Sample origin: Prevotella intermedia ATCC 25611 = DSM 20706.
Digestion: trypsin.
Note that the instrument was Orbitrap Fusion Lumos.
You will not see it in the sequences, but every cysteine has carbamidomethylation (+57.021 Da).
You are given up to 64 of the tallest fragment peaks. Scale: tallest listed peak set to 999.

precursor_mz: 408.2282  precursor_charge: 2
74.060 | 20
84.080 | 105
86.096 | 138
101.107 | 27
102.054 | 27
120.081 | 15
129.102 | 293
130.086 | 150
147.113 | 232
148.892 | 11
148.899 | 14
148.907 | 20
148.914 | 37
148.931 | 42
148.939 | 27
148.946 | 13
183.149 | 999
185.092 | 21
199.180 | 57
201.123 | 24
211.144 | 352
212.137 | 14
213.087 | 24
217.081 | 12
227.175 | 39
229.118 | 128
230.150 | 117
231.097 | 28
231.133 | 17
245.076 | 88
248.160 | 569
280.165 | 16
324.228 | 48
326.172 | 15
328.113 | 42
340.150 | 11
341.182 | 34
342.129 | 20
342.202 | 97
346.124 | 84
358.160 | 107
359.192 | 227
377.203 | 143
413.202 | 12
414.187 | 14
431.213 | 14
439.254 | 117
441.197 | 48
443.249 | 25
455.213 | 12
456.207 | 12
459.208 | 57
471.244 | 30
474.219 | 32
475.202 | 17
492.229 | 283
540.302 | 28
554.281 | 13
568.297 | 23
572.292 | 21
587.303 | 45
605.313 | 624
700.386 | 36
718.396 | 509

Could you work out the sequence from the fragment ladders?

The 2+ precursor at m/z 408.2282 corresponds to a neutral mass of 814.442 Da.

The y ladder begins at 19.018 (water plus a proton) and is read from the C-terminus:
y1 147.113: +128.095 = K
y2 248.160: +101.047 = T
y3 377.203: +129.043 = E
y4 492.229: +115.026 = D
y5 605.313: +113.084 = L/I
y6 718.396: +113.083 = L/I
The last y ion falls 97.05 short of MH+, which corresponds to P

b series, reading in from the N-terminus, initial value a proton (1.007):
b2 211.144: +210.137 = perhaps L/I + P (order unknown)
b3 324.228: +113.084 = L/I
b4 439.254: +115.026 = D
b5 568.297: +129.043 = E
How far from the last b ion to MH+ minus water? 229.14 = perhaps K + T (order unknown)

The assignment is PLLDETK, and calculation gives its mass as 814.444 Da. The mass differences alone cannot distinguish L from I.

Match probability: 99%
Fragment matches:
183.149	a2+
605.313	y5+
248.160	y2+
718.396	y6+
211.144	b2+
129.102	y1-H2O+
492.229	y4+
147.113	y1+
359.192	y3-H2O+
130.086	y1-NH3+
377.203	y3+
86.096	immonium L/I
229.118	int LD
230.150	y2-H2O+
439.254	b4+
358.160	int LDE
84.080	immonium K-NH3
342.202	int LLD
245.076	int DE
346.124	int DET
459.208	int LDET
199.180	int LL-CO
324.228	b3+
587.303	y5-H2O+
328.113	int DET-H2O
227.175	int LL
700.386	y6-H2O+
474.219	y4-H2O+
471.244	int LLDE
231.097	int ET
540.302	a5+
102.054	immonium E
101.107	immonium K
201.123	int LD-CO
213.087	int ET-H2O
568.297	b5+
74.060	immonium T
475.202	y4-NH3+
231.133	y2-NH3+
217.081	int DE-CO
340.150	int LDE-H2O